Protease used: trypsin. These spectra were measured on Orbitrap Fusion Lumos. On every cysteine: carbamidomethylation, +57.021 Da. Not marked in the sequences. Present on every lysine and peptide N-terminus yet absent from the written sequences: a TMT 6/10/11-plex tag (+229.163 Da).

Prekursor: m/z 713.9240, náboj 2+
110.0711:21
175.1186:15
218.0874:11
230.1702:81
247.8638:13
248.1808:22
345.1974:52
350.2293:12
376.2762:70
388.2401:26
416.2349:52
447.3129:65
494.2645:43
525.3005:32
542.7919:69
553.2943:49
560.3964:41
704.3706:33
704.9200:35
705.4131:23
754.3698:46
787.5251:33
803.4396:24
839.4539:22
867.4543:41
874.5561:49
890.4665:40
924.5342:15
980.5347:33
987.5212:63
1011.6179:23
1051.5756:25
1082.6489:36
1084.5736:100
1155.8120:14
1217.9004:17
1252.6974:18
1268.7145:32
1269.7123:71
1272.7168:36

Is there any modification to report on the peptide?
Nope.

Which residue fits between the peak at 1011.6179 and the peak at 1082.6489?
Difference 71.0310, in line with alanine (A) (residue mass 71.0371).

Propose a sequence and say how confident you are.
DAHSNLLAK (confidence 99%)

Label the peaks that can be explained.
376.2762 = y1 | 447.3129 = y2 | 560.3964 = y3 | 787.5251 = y5 | 874.5561 = y6 | 1011.6179 = y7 | 1082.6489 = y8 | 345.1974 = b1 | 416.2349 = b2 | 553.2943 = b3 | 754.3698 = b5 | 867.4543 = b6 | 980.5347 = b7 | 1051.5756 = b8 | 388.2401 = a2 | 525.3005 = a3 | 839.4539 = a6 | 704.9200 = p-H2O²⁺ | 705.4131 = p-NH3²⁺ | 110.0711 = H immonium | 230.1702 = cleaved tag

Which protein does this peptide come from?
NIPSNAP domain-containing protein (NIPSNAP2, A0ABI7XNY6), residues 59 to 67.

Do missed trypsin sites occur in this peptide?
Missed cleavages: none.

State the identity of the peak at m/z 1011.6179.
m/z 1011.6179 = y7; the last 7 residues (HSNLLAK), charge 1+.

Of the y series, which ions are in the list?
y1, y2, y3, y5, y6, y7 and y8.